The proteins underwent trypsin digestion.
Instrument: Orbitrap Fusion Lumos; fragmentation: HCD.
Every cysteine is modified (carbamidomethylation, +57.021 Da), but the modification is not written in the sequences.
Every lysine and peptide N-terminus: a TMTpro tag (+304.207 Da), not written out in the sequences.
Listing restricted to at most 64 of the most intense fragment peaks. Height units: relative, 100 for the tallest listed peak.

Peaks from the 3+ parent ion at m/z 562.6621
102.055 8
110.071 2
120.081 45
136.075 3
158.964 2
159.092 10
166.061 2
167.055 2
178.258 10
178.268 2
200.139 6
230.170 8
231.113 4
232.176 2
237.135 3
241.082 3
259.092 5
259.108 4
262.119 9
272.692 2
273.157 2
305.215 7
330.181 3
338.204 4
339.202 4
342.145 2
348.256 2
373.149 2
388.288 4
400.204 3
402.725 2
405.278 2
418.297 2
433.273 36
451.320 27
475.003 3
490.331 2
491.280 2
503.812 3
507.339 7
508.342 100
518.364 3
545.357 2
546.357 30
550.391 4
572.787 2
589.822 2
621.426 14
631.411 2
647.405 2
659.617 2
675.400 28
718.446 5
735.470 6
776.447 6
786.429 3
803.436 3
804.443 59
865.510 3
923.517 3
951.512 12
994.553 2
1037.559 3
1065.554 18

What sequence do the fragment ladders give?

Neutral mass 1684.964 Da (precursor m/z 562.6621, 3+).

y series, C-terminal end first, starting from the mass of water plus a proton (19.018):
y1 451.320: +432.302 = K(+304.21)
y2 508.342: +57.022 = G
y3 621.426: +113.084 = L/I
y4 735.470: +114.044 = N
Last y -> MH+ (whole peptide): 950.50 = a gap (residues unknown)

b-ion ladder, read starting at the N-terminus, from a single proton (1.007):
b1 433.273: +432.266 = Q with the terminal +304.21
b2 546.357: +113.084 = L/I
b3 675.400: +129.043 = E
b4 804.443: +129.043 = E
b5 951.512: +147.069 = F
b6 1065.554: +114.042 = N
Beyond the last b ion, up to the whole peptide (MH+, less water): 602.41 = a gap (residues unknown)

The match is the peptide QIEEFNIGK. Its calculated mass is 1684.965 Da. Caveat: nothing in these steps tells L from I.

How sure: 0.99
Peak annotations:
m/z 102.055: imm E
m/z 120.081: imm F
m/z 241.082: EE-H2O internal
m/z 259.092: EE internal
m/z 262.119: FN internal
m/z 305.215: tag ion
m/z 405.278: a1
m/z 433.273: b1
m/z 451.320: y1
m/z 490.331: y2-H2O
m/z 508.342: y2
m/z 518.364: a2
m/z 546.357: b2
m/z 621.426: y3
m/z 647.405: a3
m/z 675.400: b3
m/z 718.446: y4-NH3
m/z 735.470: y4
m/z 776.447: a4
m/z 786.429: b4-H2O
m/z 804.443: b4
m/z 865.510: y5-NH3
m/z 923.517: a5
m/z 951.512: b5
m/z 994.553: y6-NH3
m/z 1037.559: a6
m/z 1065.554: b6